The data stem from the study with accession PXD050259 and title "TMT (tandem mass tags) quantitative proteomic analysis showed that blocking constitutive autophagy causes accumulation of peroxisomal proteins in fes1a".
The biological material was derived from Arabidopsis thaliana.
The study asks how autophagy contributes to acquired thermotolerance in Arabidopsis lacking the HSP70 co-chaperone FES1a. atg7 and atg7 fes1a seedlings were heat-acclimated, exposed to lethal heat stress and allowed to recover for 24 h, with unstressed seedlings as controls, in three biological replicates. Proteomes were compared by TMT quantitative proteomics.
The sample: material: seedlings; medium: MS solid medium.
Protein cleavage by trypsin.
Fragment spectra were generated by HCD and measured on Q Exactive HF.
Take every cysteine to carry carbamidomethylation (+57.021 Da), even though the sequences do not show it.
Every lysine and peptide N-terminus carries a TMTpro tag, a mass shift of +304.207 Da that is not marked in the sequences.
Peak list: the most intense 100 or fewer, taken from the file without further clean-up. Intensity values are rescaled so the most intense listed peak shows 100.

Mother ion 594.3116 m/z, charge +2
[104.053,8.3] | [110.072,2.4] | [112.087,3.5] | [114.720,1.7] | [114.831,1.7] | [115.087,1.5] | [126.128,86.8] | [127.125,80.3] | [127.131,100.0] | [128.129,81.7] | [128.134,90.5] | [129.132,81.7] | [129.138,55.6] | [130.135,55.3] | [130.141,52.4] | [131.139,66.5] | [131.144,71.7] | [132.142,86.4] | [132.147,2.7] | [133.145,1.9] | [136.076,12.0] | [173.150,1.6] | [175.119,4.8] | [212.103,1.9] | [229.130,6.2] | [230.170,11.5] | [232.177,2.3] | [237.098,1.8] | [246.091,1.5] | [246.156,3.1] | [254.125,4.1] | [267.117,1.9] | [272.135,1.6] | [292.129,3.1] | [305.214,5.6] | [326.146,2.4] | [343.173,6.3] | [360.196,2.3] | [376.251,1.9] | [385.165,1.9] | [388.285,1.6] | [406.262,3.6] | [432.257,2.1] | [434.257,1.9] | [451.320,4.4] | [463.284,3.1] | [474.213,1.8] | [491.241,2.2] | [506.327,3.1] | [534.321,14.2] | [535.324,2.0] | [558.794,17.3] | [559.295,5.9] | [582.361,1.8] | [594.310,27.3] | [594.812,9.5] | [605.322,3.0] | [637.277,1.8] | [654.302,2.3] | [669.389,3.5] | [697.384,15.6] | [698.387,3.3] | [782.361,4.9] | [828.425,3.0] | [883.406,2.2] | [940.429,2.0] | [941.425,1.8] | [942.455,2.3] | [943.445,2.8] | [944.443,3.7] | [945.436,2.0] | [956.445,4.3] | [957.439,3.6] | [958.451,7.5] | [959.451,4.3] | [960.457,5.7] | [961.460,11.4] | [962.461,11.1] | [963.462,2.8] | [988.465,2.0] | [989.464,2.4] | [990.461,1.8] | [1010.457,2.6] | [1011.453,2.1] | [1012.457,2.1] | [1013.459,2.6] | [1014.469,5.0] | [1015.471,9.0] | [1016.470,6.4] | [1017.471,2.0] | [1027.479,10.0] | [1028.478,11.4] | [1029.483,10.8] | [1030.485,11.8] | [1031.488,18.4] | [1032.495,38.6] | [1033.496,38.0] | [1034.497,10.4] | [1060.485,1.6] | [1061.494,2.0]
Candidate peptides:
1) TGAYMNRA (0.99)
Modified residues: only the fixed ones
Explained intensity: 76%
Stretches of unproven order: R7-A8
What each peak is:
reporter ion: 127.131
reporter ion: 128.134
reporter ion: 126.128
reporter ion: 132.142
reporter ion: 128.129
reporter ion: 129.132
reporter ion: 127.125
reporter ion: 131.144
reporter ion: 131.139
reporter ion: 129.138
reporter ion: 130.135
reporter ion: 130.141
p^2: 594.310
b4: 697.384
b3: 534.321
immonium Y: 136.076
p^2 isotope: 594.812
immonium M: 104.053
y3-NH3: 343.173
y2-NH3: 229.130
tag ion: 305.214
y7: 782.361
b1: 406.262
immonium R-NH3: 112.087
a4: 669.389
b4 isotope: 698.387
int(GAY): 292.129
y2: 246.156
b2: 463.284
a3: 506.327
b5: 828.425
reporter ion: 132.147
y5: 654.302
y3: 360.196
y4: 491.241
b3 isotope: 535.324
reporter ion: 133.145
y5-NH3: 637.277
y4-NH3: 474.213